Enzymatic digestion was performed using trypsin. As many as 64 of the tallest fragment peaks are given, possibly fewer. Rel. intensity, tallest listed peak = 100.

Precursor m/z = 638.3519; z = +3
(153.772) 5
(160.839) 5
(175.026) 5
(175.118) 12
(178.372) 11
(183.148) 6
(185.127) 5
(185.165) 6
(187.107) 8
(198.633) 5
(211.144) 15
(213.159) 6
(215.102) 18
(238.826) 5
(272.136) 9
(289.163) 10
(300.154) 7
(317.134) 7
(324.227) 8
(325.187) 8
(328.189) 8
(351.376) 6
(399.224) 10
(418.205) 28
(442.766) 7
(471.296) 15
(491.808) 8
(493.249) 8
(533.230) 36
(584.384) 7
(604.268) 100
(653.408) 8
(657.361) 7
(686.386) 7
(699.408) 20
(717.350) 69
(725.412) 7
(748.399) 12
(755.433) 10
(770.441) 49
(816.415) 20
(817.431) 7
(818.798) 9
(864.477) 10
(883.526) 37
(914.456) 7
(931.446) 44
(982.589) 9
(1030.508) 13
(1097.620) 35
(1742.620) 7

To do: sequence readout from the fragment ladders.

With a charge of 3+, the precursor at m/z 638.3519 amounts to 1912.034 Da as a neutral molecule.

y ions: C-terminus first, starting mass water plus a proton (19.018):
y1 175.118: +156.100 = R
y2 289.163: +114.045 = N
y3 418.205: +129.042 = E
y4 533.230: +115.025 = D
y5 604.268: +71.038 = A
y6 717.350: +113.082 = L/I
y7 816.415: +99.065 = V
y8 931.446: +115.031 = D
y9 1030.508: +99.062 = V
Whole peptide (MH+) minus the last y ion: 882.53 = an unread stretch

b series, reading in from the N-terminus, initial value a proton (1.007):
b2 211.144: +210.137 = a gap that fits L/I + P (order open)
b3 324.227: +113.083 = L/I
b4 471.296: +147.069 = F
b5 584.384: +113.088 = L/I
b6 699.408: +115.024 = D
b7 770.441: +71.033 = A
b8 883.526: +113.085 = L/I
b9 982.589: +99.063 = V
b10 1097.620: +115.031 = D

Together the steps give <gap 210.137>LFLDALVDVLADENR, with each open stretch written as its mass. L is written for L/I.

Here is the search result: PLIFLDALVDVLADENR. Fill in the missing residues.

210.137: PL, 210.137 by calculation
Total: 1912.031 Da calculated, 1912.034 Da from the precursor.

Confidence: 99%
Interpreted peaks: 175.118 (y1) | 289.163 (y2) | 418.205 (y3) | 533.230 (y4) | 604.268 (y5) | 717.350 (y6) | 816.415 (y7) | 931.446 (y8) | 1030.508 (y9) | 211.144 (b2) | 324.227 (b3) | 471.296 (b4) | 584.384 (b5) | 699.408 (b6) | 770.441 (b7) | 883.526 (b8) | 982.589 (b9) | 1097.620 (b10) | 272.136 (y2-NH3) | 183.148 (a2) | 185.127 (internal-AL) | 185.165 (internal-LV-CO) | 187.107 (internal-VD-CO) | 213.159 (internal-LV) | 215.102 (internal-VD) | 300.154 (internal-LDA) | 399.224 (internal-DALV)